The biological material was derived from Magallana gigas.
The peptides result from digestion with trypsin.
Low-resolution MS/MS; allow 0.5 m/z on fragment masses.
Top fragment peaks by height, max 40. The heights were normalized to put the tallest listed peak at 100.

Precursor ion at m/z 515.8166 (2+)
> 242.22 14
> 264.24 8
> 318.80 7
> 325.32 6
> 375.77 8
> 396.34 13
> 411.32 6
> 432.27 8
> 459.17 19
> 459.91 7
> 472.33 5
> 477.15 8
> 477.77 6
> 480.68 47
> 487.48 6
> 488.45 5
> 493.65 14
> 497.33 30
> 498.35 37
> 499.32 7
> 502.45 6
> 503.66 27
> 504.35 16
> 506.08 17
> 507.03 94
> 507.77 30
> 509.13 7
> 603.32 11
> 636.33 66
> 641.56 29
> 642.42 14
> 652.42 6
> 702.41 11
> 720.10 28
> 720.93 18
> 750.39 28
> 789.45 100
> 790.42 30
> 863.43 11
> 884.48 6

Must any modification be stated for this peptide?
No modifications to list.

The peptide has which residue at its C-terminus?
Residue: lysine (K).

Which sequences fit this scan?
LKSVTNIQK (0.99)

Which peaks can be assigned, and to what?
789.45 y7; 507.03 prec-H2O++; 507.77 prec-NH3++; 790.42 y7 isotope; 459.17 y8++; 242.22 b2; 603.32 y5; 702.41 y6; 502.45 y4; 884.48 b8; 411.32 b4-NH3

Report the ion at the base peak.
m/z 789.45 is due to y7, that is, the last 7 residues (SVTNIQK), charge 1+.